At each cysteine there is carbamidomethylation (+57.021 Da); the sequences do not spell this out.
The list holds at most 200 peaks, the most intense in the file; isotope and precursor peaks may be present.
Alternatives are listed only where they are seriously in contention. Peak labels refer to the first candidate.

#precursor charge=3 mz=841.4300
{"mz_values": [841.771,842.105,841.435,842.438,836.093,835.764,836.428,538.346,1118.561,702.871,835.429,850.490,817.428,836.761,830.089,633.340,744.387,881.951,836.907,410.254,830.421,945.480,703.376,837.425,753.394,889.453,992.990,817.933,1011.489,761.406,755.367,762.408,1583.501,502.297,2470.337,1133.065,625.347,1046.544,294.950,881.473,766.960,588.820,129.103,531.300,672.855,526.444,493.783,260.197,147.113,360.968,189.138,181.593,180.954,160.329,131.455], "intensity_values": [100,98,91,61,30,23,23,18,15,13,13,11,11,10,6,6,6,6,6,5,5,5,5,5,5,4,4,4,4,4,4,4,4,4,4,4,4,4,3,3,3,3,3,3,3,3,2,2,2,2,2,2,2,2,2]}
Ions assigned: 129.103 [y1-H2O] | 147.113 [y1] | 260.197 [y2] | 410.254 [b4] | 493.783 [b11-H2O++] | 502.297 [y4] | 531.300 [b12++] | 538.346 [b5] | 633.340 [y5] | 702.871 [b16++] | 703.376 [b16++ isotope] | 744.387 [b17-H2O++] | 753.394 [b17++] | 761.406 [y6] | 762.408 [y6 isotope] | 817.428 [b18++] | 817.933 [b18++ isotope] | 835.429 [p-H2O+++] | 835.764 [p-NH3+++] | 836.093 [p-NH3+++ isotope] | 836.428 [p-NH3+++ 2nd isotope] | 836.761 [p-NH3+++ 3rd isotope] | 836.907 [y16++] | 841.435 [p+++] | 841.771 [p+++ isotope] | 842.105 [p+++ 2nd isotope] | 842.438 [p+++ 3rd isotope] | 850.490 [b9] | 889.453 [y7] | 945.480 [b20++] | 992.990 [y20++] | 1118.561 [y9]
Suggested sequence: RGPVKPTGGPGGGGTQTQQQMNQLK - highly likely, 90%
Mods: none; Intensity explained: 88%; Bond coverage: 12 of 24; Species: Homo sapiens; Measured neutral mass: 2521.268 Da; Order taken from the database: R1-V4, P6-G9, P10-G12, G13-Q16, N22-Q23

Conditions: The sample comes from Homo sapiens. Note that fragmentation was by HCD.